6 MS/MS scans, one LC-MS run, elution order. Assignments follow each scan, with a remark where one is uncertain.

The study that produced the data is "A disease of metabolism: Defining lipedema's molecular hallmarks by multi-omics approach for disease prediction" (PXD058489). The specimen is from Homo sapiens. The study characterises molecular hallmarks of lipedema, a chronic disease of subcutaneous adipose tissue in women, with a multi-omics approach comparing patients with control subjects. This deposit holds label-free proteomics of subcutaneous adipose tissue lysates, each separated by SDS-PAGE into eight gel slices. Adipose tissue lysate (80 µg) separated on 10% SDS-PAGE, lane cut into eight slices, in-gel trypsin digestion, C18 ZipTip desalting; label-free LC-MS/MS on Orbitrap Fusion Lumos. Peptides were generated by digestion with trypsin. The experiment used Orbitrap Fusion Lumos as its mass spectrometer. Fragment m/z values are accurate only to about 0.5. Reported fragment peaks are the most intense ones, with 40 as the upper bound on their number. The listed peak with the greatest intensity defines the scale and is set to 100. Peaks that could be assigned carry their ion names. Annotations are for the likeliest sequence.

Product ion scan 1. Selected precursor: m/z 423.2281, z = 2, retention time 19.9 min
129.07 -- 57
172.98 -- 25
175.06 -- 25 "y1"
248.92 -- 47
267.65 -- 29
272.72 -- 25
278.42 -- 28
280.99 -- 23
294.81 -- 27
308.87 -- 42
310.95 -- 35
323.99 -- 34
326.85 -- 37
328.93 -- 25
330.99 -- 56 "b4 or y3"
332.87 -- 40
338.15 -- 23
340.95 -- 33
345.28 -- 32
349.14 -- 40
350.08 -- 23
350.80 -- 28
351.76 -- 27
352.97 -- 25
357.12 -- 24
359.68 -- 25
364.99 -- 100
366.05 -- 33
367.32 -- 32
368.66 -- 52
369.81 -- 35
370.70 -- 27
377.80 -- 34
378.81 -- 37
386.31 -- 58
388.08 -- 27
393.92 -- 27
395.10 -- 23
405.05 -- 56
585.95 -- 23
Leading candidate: DASGALVGR - low
Neutral mass: 844.442 Da

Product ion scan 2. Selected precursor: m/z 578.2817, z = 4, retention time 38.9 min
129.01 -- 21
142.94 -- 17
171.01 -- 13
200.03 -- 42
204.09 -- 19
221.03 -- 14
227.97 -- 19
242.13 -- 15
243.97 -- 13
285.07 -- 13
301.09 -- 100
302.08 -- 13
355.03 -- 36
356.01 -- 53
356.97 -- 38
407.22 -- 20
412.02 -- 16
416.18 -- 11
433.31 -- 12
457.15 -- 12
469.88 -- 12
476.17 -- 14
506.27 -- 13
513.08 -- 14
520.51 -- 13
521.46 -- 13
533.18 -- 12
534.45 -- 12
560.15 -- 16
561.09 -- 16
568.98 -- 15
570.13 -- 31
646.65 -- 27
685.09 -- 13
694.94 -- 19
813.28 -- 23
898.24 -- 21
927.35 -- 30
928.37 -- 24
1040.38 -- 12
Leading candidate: none found
Neutral mass: 2309.098 Da

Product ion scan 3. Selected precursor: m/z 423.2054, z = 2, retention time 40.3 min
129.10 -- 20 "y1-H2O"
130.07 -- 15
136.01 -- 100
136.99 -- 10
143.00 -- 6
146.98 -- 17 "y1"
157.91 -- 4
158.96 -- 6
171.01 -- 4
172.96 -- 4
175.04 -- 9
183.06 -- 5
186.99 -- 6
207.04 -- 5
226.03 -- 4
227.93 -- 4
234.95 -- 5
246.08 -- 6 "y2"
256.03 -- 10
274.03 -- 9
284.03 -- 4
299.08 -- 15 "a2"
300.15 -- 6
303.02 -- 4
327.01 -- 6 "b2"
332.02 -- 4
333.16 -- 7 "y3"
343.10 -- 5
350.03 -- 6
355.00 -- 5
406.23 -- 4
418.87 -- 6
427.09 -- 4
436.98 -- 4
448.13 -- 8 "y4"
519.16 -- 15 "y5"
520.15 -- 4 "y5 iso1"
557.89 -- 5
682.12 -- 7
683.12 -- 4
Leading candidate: YYADSVK - fairly high
PTMs: none | Neutral mass: 844.396 Da | Residues the ladder does not order: none

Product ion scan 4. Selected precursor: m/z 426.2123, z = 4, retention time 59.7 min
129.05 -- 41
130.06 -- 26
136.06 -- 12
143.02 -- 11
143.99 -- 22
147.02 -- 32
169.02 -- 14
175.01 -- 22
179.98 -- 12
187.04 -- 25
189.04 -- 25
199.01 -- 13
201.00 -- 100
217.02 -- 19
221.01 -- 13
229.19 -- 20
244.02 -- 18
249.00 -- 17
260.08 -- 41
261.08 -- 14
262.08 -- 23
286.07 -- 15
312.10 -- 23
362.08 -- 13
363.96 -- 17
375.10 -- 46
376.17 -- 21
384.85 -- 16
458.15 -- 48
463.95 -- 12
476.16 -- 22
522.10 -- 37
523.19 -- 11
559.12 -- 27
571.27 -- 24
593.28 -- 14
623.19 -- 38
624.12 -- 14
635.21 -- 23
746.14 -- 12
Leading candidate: unknown
Neutral mass: 1700.820 Da

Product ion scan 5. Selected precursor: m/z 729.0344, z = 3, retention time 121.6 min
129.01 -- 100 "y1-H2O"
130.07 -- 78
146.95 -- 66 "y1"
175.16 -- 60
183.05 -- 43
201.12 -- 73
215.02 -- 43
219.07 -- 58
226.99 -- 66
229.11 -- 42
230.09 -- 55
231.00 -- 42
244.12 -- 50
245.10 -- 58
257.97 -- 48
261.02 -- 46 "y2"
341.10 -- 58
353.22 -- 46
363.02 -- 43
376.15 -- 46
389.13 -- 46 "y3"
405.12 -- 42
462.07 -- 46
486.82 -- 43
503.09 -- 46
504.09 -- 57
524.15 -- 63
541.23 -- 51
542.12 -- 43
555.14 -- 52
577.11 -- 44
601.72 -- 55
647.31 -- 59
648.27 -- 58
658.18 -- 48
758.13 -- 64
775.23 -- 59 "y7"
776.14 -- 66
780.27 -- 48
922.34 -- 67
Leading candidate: ENENSMVPQGAPVGSLSVKNK - medium; KIEFEQFLPM[Oxidation]MQAISNNK via the M+1 peak - very low
Different peptides fit this precursor.
Neutral mass: 2184.081 Da

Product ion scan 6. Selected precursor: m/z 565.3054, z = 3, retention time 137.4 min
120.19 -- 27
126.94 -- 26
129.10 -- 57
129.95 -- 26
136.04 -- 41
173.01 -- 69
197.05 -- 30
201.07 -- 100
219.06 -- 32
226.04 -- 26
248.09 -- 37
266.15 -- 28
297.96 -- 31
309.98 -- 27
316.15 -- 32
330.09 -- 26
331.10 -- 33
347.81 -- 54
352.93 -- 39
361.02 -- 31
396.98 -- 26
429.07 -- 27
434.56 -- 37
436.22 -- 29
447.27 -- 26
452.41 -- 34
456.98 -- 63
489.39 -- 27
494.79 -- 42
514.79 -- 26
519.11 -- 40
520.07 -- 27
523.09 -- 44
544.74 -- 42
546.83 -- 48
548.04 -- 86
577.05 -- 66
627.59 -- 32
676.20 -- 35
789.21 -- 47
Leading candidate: unidentified
Neutral mass: 1692.894 Da